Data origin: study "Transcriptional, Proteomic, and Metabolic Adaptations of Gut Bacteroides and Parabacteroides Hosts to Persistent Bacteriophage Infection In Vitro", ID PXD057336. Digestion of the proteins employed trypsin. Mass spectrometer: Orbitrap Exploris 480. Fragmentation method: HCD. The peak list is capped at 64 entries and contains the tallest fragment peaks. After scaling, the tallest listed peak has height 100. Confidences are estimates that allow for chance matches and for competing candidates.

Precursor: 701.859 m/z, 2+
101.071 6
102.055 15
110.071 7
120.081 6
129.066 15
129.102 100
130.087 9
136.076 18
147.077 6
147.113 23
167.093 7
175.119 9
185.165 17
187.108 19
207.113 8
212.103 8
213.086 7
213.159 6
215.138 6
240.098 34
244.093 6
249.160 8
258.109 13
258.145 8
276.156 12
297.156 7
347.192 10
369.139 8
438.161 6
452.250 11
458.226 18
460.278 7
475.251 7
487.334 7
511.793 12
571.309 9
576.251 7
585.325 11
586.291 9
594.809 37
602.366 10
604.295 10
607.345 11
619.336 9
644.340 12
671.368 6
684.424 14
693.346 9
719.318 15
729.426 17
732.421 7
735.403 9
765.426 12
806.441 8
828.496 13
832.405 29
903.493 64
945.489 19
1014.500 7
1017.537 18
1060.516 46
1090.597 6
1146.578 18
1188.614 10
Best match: DVKDILDEAQEK, 0.99
Modifications: none; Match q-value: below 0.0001; From protein: Ribosome-recycling factor (frr, A0A6N2VAX6); Precursor neutral mass: 1401.703 Da; Order taken from the database: A9-Q10
Ion assignments: 129.10 = y1-H2O; 1060.52 = y9; 594.81 = y10++; 832.41 = y7; 147.11 = y1; 187.11 = a2; 945.49 = y8; 458.23 = b4; 719.32 = y6; 102.06 = Imm-E; 644.34 = y11++; 276.16 = y2; 604.30 = y5; 1188.61 = y10; 571.31 = b5; 130.09 = y1-NH3; 693.35 = p-NH3++; 258.15 = y2-H2O; 475.25 = y4; 101.07 = Imm-Q
Another precursor seems to contribute: EQENPAQFLAEK (2+, m/z 702.34): 258.11 = b2; 347.19 = y3; 460.28 = y4; 607.35 = y5; 735.40 = y6; 806.44 = y7; 903.49 = y8; 1017.54 = y9; 1146.58 = y10